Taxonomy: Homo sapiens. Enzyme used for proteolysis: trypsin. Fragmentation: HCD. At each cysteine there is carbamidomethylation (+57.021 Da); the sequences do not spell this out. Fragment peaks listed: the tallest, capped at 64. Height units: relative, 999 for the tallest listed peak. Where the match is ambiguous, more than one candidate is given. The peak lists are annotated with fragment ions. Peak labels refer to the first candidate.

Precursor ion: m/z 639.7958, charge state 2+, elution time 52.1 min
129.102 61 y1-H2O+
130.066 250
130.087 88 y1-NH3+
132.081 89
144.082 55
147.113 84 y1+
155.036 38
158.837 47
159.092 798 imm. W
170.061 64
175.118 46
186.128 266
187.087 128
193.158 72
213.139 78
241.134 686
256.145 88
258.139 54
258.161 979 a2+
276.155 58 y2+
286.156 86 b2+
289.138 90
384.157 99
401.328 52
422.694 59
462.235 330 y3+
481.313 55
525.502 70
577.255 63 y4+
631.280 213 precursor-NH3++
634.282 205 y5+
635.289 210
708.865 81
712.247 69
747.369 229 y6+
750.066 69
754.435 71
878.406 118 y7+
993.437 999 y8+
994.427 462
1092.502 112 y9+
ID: WVDMLGDWEK (prob. 0.99)
Formula: C59H83N13O17S
Mass error: +1.6 ppm
Cleavages seen: 9 of 9
Observed mass: 1277.577 Da
Stretches of unproven order: none